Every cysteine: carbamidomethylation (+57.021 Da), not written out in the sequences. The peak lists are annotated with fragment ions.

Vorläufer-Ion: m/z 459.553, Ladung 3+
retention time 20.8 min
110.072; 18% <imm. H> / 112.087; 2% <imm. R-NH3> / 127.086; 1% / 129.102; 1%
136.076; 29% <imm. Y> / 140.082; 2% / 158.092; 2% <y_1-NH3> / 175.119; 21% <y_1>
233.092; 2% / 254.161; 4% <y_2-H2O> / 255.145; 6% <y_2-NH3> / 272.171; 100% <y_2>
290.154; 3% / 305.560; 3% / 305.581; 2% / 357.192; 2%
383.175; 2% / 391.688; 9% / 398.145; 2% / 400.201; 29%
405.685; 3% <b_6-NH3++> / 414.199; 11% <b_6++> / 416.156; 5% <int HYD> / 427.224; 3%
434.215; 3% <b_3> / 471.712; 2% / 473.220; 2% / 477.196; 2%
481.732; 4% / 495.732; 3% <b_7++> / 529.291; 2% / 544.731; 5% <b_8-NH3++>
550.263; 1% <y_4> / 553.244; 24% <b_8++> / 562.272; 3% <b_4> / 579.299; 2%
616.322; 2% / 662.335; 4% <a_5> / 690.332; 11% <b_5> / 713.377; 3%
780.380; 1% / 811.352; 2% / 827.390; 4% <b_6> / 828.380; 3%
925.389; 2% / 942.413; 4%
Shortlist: {"YNRQQHYDPR": "99%"}
Modified residues: none; Chemical formula: C59H85N21O18; Monoisotopic mass: 1375.6381 Da; Matched intensity: 75%; Backbone bonds with an ion: 7 of 9; Source protein: Collagen alpha-1(X) chain (Col10a1, Q05306); Position in protein: 576-585; Organism: Mus musculus; Neutral mass: 1375.637 Da; Peptide ends: one end was not made by the enzyme

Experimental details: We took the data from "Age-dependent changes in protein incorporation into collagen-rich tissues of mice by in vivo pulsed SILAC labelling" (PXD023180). Derived from Mus musculus. Sample conditions: treatment: pulsed SILAC heavy lysine diet. The proteins underwent trypsin digestion. Fragmentation | HCD.